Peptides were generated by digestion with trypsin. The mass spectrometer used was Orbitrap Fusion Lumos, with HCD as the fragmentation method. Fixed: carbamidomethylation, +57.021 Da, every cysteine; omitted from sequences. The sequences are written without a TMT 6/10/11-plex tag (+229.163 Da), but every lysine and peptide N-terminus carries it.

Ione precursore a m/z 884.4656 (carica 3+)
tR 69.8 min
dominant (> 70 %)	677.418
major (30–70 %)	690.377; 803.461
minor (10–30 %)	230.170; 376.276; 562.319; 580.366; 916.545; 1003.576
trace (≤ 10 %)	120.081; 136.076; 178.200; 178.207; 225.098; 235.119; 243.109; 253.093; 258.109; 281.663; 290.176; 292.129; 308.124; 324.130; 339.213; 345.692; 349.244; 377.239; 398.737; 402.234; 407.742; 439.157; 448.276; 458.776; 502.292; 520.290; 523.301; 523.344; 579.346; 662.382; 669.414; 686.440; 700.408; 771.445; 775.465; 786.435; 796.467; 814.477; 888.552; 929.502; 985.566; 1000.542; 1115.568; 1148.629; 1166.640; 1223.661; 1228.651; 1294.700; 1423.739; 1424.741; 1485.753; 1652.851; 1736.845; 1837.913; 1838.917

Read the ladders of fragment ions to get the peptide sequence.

Precursor neutral mass is 2650.375 Da (m/z 884.4656, charge state 3+).

y ladder as read from the C-terminus, with water plus a proton (19.018) as the base:
y1 376.276: +357.258 = K(+229.16)
y2 523.344: +147.068 = F
y3 580.366: +57.022 = G
y4 677.418: +97.052 = P
y5 814.477: +137.059 = H
y6 929.502: +115.025 = D
y7 1000.542: +71.040 = A
y8 1115.568: +115.026 = D
y9 1228.651: +113.083 = L/I
y 1485.753: +257.102 = possibly A + W, or C(+57.02) + P, or E + Q (order not shown)
Last y -> MH+ (whole peptide): 1165.63 = a gap that this step does not resolve

b series, N-terminal residue first, counted from a proton (1.007):
b1 377.239: +376.232 = F with the terminal +229.16
b2 448.276: +71.037 = A
b3 562.319: +114.043 = N
b4 690.377: +128.058 = Q
b5 803.461: +113.084 = L/I
b6 916.545: +113.084 = L/I
b7 1003.576: +87.031 = S
b8 1166.640: +163.064 = Y
b9 1223.661: +57.021 = G
b10 1294.700: +71.039 = A
b11 1423.739: +129.039 = E
b 1837.913: +414.174 = a gap that this step does not resolve

The spectrum is assigned to FANQILSYGAELDADHPGFK, calculated mass 2650.380 Da. Note that the steps do not separate L from I.

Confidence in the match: 99%
Fragment assignments: 120.081 is immonium F | 136.076 is immonium Y | 225.098 is int(DH-CO) | 230.170 is whole tag | 235.119 is int(HP) | 243.109 is int(NQ) | 253.093 is int(DH) | 258.109 is int(GAE) | 292.129 is int(YGA) | 308.124 is int(SYG) | 324.130 is int(ADH) | 339.213 is y4++ | 349.244 is a1 | 376.276 is y1 | 377.239 is b1 | 407.742 is y5++ | 439.157 is int(DADH) | 448.276 is b2 | 523.344 is y2 | 562.319 is b3 | 580.366 is y3 | 662.382 is a4 | 677.418 is y4 | 690.377 is b4 | 775.465 is a5 | 786.435 is b5-NH3 | 803.461 is b5 | 814.477 is y5 | 888.552 is a6 | 916.545 is b6 | 929.502 is y6 | 985.566 is b7-H2O | 1000.542 is y7 | 1003.576 is b7 | 1115.568 is y8 | 1148.629 is b8-H2O | 1166.640 is b8 | 1223.661 is b9 | 1228.651 is y9 | 1294.700 is b10 | 1423.739 is b11 | 1485.753 is y12 | 1837.913 is b15 | 1838.917 is b15 isotope